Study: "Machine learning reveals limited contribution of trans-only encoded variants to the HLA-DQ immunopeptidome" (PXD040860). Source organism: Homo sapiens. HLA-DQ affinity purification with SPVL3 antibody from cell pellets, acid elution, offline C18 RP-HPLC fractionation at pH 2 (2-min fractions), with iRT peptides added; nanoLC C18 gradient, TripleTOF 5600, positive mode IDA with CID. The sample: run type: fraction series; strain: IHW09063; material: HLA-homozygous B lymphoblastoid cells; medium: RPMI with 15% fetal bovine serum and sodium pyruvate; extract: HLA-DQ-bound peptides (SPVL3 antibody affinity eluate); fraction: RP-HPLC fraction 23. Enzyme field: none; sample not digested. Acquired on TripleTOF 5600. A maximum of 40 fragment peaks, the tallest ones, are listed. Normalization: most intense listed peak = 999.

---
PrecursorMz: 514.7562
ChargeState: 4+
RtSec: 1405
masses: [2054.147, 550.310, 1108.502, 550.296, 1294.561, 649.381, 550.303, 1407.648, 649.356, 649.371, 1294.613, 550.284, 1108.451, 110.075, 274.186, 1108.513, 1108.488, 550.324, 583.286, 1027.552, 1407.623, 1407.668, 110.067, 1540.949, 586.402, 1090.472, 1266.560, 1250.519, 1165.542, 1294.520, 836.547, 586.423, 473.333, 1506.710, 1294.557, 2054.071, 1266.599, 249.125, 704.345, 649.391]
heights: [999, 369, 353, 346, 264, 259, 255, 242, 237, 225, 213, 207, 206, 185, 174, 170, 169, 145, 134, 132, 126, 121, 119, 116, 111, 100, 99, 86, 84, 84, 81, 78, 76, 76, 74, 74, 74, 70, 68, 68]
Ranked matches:
1. RPSGANHGESDWLVFEVR, fairly confident
Molecular formula: C90H134N28O28 | Precursor error: +1.7 ppm | Explained intensity: 24% | Bond coverage: 6 of 17 | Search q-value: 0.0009 | Species: Homo sapiens | Residues whose order the peaks leave open: R1-N6, H7-D11, F15-E16, V17-R18
Peak assignments: {"274.186": "y2", "550.296": "y4", "649.371": "y5", "583.286": "b6", "1108.488": "b11", "1294.557": "b12", "1407.648": "b13", "704.345": "b13^2", "1506.710": "b14", "1090.472": "b11-H2O", "1266.560": "a12"}